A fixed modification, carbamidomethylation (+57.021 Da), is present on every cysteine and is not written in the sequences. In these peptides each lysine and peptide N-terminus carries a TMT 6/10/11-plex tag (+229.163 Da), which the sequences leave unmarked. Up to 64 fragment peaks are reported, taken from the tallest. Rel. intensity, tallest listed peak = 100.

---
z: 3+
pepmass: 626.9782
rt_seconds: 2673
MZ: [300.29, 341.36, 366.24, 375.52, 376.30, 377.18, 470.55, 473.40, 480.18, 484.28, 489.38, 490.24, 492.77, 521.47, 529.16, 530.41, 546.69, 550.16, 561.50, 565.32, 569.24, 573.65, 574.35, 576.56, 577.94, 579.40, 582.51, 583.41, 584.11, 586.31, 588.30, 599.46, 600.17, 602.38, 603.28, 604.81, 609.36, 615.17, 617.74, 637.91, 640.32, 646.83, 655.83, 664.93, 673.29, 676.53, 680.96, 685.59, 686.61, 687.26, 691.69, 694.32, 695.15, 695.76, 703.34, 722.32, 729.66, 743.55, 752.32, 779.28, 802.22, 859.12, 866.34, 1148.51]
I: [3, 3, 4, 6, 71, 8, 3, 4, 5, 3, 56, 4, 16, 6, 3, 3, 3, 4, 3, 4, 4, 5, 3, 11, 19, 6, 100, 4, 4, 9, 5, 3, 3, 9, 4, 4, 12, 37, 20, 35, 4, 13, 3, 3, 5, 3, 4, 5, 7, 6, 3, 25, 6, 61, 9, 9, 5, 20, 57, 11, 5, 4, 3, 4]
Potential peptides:
1. SYLEGSS(+79.97)DNQLK 60%
2. SYLEGS(+79.97)SDNQLK 35%
The peaks do not settle the modification site.
Protein match: Probable ATP-dependent RNA helicase DDX20 (DDX20, Q9UHI6)
Residues: 672-683
Assignments for the leading candidate: 376.30 y1; 695.76 b10++; 752.32 b11++; 489.38 y2; 694.32 a4; 743.55 b11-H2O++; 646.83 b10-H3PO4++; 779.28 b5; 722.32 b4; 703.34 b11-H3PO4++; 377.18 y1 isotope; 579.40 y8++; 480.18 b2; 565.32 a3; 1148.51 b8; 490.24 y2 isotope; 530.41 y8-H3PO4++; 866.34 b6; 599.46 y3-H2O

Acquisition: The sample is from Homo sapiens. Digestion: trypsin. Recorded with CID fragmentation (instrument: Orbitrap Fusion Lumos). Fragment m/z values are accurate only to about 0.5.